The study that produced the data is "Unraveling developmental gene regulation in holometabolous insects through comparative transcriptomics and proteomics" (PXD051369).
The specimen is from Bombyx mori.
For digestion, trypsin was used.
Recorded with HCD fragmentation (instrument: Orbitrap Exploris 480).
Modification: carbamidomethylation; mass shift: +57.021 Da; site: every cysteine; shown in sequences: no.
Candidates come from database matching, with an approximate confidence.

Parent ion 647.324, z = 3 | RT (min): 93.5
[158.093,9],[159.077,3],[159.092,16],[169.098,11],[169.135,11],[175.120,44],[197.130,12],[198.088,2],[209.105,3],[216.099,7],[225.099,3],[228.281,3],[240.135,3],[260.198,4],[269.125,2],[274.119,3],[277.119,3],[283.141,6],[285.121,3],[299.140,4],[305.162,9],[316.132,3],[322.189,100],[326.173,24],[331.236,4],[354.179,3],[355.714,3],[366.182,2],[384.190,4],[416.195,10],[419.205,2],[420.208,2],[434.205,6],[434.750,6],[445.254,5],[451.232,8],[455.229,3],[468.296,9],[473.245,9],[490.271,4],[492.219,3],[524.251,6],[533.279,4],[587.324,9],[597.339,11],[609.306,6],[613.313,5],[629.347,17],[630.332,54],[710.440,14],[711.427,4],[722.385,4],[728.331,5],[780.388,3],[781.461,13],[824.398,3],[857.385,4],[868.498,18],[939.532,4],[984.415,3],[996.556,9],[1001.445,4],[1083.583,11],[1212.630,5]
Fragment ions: y2 260.198, y3 331.236, y4 468.296, y5 597.339, y6^2+ 355.714, y7 781.461, y8 868.498, y8^2+ 434.750, y9 939.532, y10 996.556, y11 1083.583, y12 1212.630, b2 169.098, b3 240.135, b4 354.179, b5 455.229, b7 728.331, b8 857.385, b10 1001.445, y10-NH3^2+ 490.271, b6-H2O 524.251, b10-NH3 984.415, internal SGA-H2O 198.088, internal SGA 216.099, internal PAN 283.141, internal HAL 322.189, internal PANT 384.190, internal ALEH 451.232, immonium W 159.092
Assignment: APANTSWESGASALEHALK
Confidence in the match: 99%
Monoisotopic mass: 1938.9436 Da
Share of listed intensity explained: 49%
Precursor neutral mass: 1938.950 Da